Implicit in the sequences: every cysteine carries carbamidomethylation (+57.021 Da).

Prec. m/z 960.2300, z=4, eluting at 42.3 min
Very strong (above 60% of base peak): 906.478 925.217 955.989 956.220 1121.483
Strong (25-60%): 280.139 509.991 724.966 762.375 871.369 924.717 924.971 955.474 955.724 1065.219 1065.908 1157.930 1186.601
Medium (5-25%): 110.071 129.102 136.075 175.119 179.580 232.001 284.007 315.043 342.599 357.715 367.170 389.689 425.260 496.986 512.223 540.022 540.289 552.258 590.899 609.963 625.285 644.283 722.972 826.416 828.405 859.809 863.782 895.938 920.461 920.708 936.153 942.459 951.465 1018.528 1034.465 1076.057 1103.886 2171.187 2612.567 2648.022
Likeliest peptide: AAHSYNPKEFEWNLKSGRVFIIKSYSEDDIHR isolated at M+1
Estimated confidence: toss-up
Also possible: AAHSYNPKEFEWN[Deamidated]LKSGRVFIIKSYSEDDIHR (long shot)
A deamidated peptide is hard to tell from a heavier isotope of the unmodified one.
Protein: YTH domain-containing family protein 1 (YTHDF1, Q9BYJ9); Residues: 373-404; Organism: Homo sapiens; Neutral mass: 3836.891 Da (M+1 peak)
Fragment assignments, taking the likeliest candidate: imm H = 110.07 | imm Y = 136.08 | y(1) = 175.12 | b(3) = 280.14 | b(4) = 367.17 | y(3) = 425.26 | b(5)-H2O = 512.22 | y(4) = 540.29 | y(10)++ = 625.29 | b(6) = 644.28 | precursor-H2O++++ = 955.47 | precursor-NH3++++ = 955.72 | b(26)+++ = 1018.53 | y(8) = 1034.47 | y(26)+++ = 1065.22 | y(9) = 1121.48 | y(29)+++ = 1186.60

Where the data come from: The biological source of the sample is Homo sapiens. Peptides were produced with trypsin as the protease. For these spectra the fragmentation method was HCD.